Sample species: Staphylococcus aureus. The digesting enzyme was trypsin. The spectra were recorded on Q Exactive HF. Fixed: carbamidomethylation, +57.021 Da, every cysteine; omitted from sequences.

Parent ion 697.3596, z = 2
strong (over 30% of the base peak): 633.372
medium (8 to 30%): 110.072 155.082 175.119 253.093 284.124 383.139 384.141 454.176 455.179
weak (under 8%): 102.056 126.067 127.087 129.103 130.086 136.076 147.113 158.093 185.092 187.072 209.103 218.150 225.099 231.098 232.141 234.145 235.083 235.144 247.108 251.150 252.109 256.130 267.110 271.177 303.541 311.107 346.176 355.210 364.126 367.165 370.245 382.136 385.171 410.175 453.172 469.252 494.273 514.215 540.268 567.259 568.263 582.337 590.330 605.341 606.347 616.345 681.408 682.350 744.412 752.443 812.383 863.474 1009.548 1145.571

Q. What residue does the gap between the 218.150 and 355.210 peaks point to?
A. The gap amounts to 137.060; the matching residue is histidine (H) at residue mass 137.059.

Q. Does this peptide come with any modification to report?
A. The answer is no.

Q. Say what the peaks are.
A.
102.056 → imm(E)
110.072 → imm(H)
127.087 → a2+
129.103 → y1-H2O+
130.086 → y1-NH3+
147.113 → y1+
155.082 → b2+
218.150 → y2+
256.130 → a3+
284.124 → b3+
355.210 → y3+
367.165 → b4-H2O+
385.171 → b4+
469.252 → y4+
514.215 → b5+
582.337 → y5+
681.408 → y6+
752.443 → y7+
812.383 → b8+
863.474 → y8-NH3+
1009.548 → y9+

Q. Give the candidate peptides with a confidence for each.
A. PGETEQAVLNHAK
P(correct): 99%

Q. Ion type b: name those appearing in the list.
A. b2, b3, b4, b5 and b8.

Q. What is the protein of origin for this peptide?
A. Efflux RND transporter permease subunit (D7S40_09055, A0A641A7L3), residues 607 to 619; number of other genes with the same peptide: 19.

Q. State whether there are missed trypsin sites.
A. No.

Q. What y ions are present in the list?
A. y1, y2, y3, y4, y5, y6, y7 and y9.